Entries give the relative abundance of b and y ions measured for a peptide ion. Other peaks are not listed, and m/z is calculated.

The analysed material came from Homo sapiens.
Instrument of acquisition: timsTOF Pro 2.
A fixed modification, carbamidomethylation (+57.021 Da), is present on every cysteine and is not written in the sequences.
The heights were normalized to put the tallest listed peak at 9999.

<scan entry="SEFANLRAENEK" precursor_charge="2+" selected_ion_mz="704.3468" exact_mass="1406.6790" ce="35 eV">
<moz>217.082 364.150 390.198 1261.581 549.230 435.187 1132.538 1044.543 746.379 590.278 859.463 1191.612 1018.495</moz>
<y>9999 9745 8354 8354 5698 4304 4177 3796 3545 2785 1518 1393 1266</y>
<ion>"b2" "b3" "y3" "b11" "b5" "b4" "b10" "y9" "y6" "y5" "y7" "y10" "b9"</ion>
</scan>

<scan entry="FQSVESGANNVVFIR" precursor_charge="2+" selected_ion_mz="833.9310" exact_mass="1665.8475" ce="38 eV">
<moz>1205.627 462.235 534.340 989.553 276.134 363.166 435.271 288.203 678.309 1076.585 591.277 861.494 747.451 1391.728 932.531 806.368 1034.454 1304.696 633.408 1232.591</moz>
<y>9999 7597 7519 6801 5761 5678 4799 4079 3278 3278 3200 2400 2159 1760 1680 880 880 880 800 800</y>
<ion>"y11" "b4" "y4" "y9" "b2" "b3" "y3" "y2" "b6" "y10" "b5" "y7" "y6" "y13" "y8" "b8" "b10" "y12" "y5" "b12"</ion>
</scan>

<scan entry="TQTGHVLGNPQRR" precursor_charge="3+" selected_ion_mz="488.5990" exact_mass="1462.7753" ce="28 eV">
<moz>617.842 567.318 470.278 420.744 538.807 525.242 364.202 278.669 840.480 331.220 727.396 737.394 908.458 230.114 681.871</moz>
<y>9999 7197 4187 3984 3049 2683 2154 1748 1423 1219 488 488 488 447 447</y>
<ion>"y11 2+" "y10 2+" "y8 2+" "y7 2+" "y9 2+" "b5" "y6 2+" "y4 2+" "y7" "y2" "y6" "b7" "b9" "b2" "y12 2+"</ion>
</scan>

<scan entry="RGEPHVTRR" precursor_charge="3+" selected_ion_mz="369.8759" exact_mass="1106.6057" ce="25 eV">
<moz>476.260 289.146 531.336 343.172 577.284 383.228 432.268 440.225</moz>
<y>9999 8041 5361 5258 4948 2370 1546 1031</y>
<ion>"y8 2+" "b5 2+" "y4" "b3" "b5" "y6 2+" "y3" "b4"</ion>
</scan>

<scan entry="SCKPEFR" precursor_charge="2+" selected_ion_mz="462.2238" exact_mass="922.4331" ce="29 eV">
<moz>548.283 248.070 322.187 451.230 676.378</moz>
<y>9999 9818 4956 3064 2702</y>
<ion>"y4" "b2" "y2" "y3" "y5"</ion>
</scan>

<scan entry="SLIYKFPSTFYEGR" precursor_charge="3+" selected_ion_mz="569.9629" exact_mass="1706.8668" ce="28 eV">
<moz>524.246 552.261 361.183 859.394 772.362 697.841 1103.516 1231.611 605.366 671.315 956.447 754.383</moz>
<y>9999 6376 6249 5873 4499 4126 3750 3750 3249 3249 3125 1374</y>
<ion>"y4" "y9 2+" "y3" "y7" "y6" "y11 2+" "y9" "y10" "b5" "y5" "y8" "y12 2+"</ion>
</scan>

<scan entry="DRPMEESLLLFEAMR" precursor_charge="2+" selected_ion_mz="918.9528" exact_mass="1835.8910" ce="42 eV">
<moz>1184.598 766.392 377.197 272.135 629.271 1071.514 1079.592 758.314 1337.677 992.560 1565.770 500.229 1331.666 653.308 306.159 879.476 1460.709</moz>
<y>9999 7890 6220 5888 5668 5000 4665 4555 3889 3444 2778 2666 2556 2333 2221 1444 1111</y>
<ion>"b10" "y6" "y3" "b2" "b5" "b9" "y9" "b6" "y11" "y8" "y13" "b4" "b11" "y5" "y2" "y7" "b12"</ion>
</scan>

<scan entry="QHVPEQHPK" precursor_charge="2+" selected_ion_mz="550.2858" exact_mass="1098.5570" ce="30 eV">
<moz>735.378 365.193 244.166 638.326 266.125 462.246 971.506 509.283 591.289 834.447 719.347 381.224</moz>
<y>9999 9726 9042 7670 7260 7260 6987 6850 5341 4794 4245 3012</y>
<ion>"y6" "b3" "y2" "y5" "b2" "b4" "y8" "y4" "b5" "y7" "b6" "y3"</ion>
</scan>

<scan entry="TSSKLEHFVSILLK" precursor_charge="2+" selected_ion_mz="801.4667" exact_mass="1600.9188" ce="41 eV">
<moz>260.197 404.214 646.341 373.281 1455.821 1085.635 1029.536 672.465 1198.719 956.593 517.298 930.468 1116.568 783.400 573.397 819.534 486.365 1342.737</moz>
<y>9999 8783 7475 6542 5888 4484 3737 3645 3457 3271 2898 2802 2524 2430 2055 1963 1028 934</y>
<ion>"y2" "b4" "b6" "y3" "b13" "y9" "b9" "y6" "y10" "y8" "b5" "b8" "b10" "b7" "y5" "y7" "y4" "b12"</ion>
</scan>

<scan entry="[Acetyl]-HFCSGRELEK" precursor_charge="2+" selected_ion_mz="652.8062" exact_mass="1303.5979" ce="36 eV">
<moz>916.373 389.239 276.155 1158.500 518.282 1029.457 787.330</moz>
<y>9999 9848 8944 4360 3984 3008 1654</y>
<ion>"b7" "y3" "y2" "b9" "y4" "b8" "b6"</ion>
</scan>

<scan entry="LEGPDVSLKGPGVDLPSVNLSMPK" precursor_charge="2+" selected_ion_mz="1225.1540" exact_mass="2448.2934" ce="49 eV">
<moz>972.518 939.515 375.206 1085.602 689.365 462.238</moz>
<y>9999 7929 7411 6035 5170 2241</y>
<ion>"y9" "b9" "y3" "y10" "y6" "y4"</ion>
</scan>

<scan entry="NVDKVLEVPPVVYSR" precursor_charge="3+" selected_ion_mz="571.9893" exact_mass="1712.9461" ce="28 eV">
<moz>409.232 817.457 623.351 798.436 897.504 360.706 556.309 720.404</moz>
<y>9999 7660 5214 5000 3935 2446 1064 1064</y>
<ion>"y7 2+" "y7" "y5" "b7" "b8" "y6 2+" "b5" "y6"</ion>
</scan>

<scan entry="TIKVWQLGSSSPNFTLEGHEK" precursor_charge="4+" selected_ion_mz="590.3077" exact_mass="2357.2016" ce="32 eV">
<moz>343.234 629.807 314.694 960.479 813.410 442.302 599.278 673.323 712.362 1171.574 1258.606</moz>
<y>9999 7646 6000 6000 5058 3176 2824 2705 2588 1294 1177</y>
<ion>"b3" "y11 2+" "b5 2+" "y8" "y7" "b4" "y5" "y12 2+" "y6" "y10" "y11"</ion>
</scan>

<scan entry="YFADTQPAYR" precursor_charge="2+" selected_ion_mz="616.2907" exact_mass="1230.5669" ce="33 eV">
<moz>921.442 506.272 311.139 735.378 1068.511 598.251 850.405 409.219 634.331 338.182</moz>
<y>9999 9184 7206 7094 6625 4187 3952 3838 3603 2558</y>
<ion>"y8" "y4" "b2" "y6" "y9" "b5" "y7" "y3" "y5" "y2"</ion>
</scan>